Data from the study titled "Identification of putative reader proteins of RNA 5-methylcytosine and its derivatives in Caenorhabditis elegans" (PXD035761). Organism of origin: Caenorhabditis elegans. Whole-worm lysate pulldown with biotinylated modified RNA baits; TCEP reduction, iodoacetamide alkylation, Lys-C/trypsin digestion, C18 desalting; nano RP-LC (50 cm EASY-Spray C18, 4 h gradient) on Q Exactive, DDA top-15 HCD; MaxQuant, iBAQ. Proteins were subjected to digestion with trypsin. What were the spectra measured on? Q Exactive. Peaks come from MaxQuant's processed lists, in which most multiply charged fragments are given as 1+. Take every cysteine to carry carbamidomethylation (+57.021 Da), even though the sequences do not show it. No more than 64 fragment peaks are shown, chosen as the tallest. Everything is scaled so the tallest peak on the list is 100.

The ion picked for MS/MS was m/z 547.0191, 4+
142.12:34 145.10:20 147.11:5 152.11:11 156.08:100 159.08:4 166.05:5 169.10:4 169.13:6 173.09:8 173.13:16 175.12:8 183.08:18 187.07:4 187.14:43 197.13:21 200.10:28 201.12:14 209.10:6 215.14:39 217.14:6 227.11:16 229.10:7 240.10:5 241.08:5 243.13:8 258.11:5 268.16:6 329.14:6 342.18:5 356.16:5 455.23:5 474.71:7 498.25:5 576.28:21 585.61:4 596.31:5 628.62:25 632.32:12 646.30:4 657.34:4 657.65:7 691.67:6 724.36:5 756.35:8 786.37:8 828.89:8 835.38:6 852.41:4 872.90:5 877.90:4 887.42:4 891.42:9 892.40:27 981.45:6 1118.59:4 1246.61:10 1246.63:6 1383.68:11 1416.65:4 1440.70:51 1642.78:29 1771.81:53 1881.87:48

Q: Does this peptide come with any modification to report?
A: Modifications to report: none.

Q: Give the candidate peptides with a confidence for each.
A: LTAQEAMGHEYFRPVVEAH
Estimated probability: 99%

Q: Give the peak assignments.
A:
| m/z | ion |
|---|---|
| 156.08 | y1+ |
| 1771.81 | y15+ |
| 1440.70 | y12+ |
| 1881.87 | y16-H2O+ |
| 187.14 | a2+ |
| 215.14 | b2+ |
| 1642.78 | y14+ |
| 200.10 | AQ internal |
| 197.13 | b2-H2O+ |
| 145.10 | TA-CO internal |
| 227.11 | y2+ |
| 1383.68 | y11+ |
| 786.37 | y13++ |
| 173.09 | TA internal |
| 657.65 | y17+++ |
| 209.10 | y2-H2O+ |
| 1246.63 | y10+ |
| 329.14 | AQE internal |
| 268.16 | b3-H2O+ |
| 258.11 | QE internal |
| 596.31 | b6-H2O+ |
| 240.10 | QE-H2O internal |
| 356.16 | y3+ |
| 455.23 | y4+ |
| 877.90 | y15-NH3++ |